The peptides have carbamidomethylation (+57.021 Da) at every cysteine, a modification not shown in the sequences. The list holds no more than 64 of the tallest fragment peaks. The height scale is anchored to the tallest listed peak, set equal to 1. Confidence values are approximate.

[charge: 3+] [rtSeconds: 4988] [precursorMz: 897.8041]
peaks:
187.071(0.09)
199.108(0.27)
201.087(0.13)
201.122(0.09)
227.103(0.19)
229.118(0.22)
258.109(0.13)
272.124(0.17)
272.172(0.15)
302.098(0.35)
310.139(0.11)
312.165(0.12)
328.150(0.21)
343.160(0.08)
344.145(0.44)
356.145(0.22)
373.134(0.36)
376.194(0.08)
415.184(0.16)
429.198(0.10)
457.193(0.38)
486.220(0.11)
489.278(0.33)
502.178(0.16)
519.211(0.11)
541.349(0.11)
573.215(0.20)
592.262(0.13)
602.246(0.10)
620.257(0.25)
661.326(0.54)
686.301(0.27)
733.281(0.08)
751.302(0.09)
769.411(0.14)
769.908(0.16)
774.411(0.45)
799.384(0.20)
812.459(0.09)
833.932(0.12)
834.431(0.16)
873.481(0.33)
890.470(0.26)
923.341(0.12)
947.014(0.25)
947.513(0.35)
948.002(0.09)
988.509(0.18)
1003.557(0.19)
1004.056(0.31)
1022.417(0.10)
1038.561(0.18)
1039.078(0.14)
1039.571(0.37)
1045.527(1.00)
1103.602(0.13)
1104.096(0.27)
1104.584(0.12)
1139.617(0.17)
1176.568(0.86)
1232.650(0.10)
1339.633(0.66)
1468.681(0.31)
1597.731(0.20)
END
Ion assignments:
* 272.172 = y2
* 541.349 = y5
* 812.459 = y8
* 1038.561 = y10
* 769.411 = y15++
* 833.932 = y16++
* 890.470 = y17++
* 947.014 = y18++
* 1003.557 = y19++
* 1039.078 = y20++
* 1103.602 = y21++
* 229.118 = b2
* 344.145 = b3
* 415.184 = b4
* 486.220 = b5
* 686.301 = b7
* 799.384 = b8
* 312.165 = y3-NH3
* 201.122 = a2
* 258.109 = internal DAA
* 272.124 = internal AAE
* 302.098 = internal DDA
* 343.160 = internal AAEA
* 373.134 = internal DDAA
* 769.908 = y15++ iso1
* 834.431 = y16++ iso1
* 947.513 = y18++ iso1
* 1004.056 = y19++ iso1
* 1104.096 = y21++ iso1
First choice: IDDAAEALIIEGTGQRPEAAELVGPR
Reliability: firm
Elemental formula: C115H191N33O41; Calculated monoisotopic mass: 2690.3875 Da; Intensity explained: 39%; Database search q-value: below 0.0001; Neutral mass: 2690.390 Da; Order taken from the database: I1-D2, G12-R16, P17-E18, A19-E21, L22-G24, P25-R26
Another precursor seems to contribute: TPEEYMGDVIGDLNSR, charge 2, m/z 898.41; its peaks: b2 199.108, b3 328.150, y3 376.194, b4 457.193, y4 489.278, b5 620.257, y6 661.326, b6 751.302, y7 774.411, y8 873.481, b8 923.341, y9 988.509, b9 1022.417, y10 1045.527, y11 1176.568, y12 1339.633, y13 1468.681

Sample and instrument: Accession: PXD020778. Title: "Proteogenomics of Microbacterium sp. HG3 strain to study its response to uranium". This one is from Microbacterium sp. Conditions of this sample: strain: HG3. The protease used was trypsin. What were the spectra measured on? Q Exactive HF.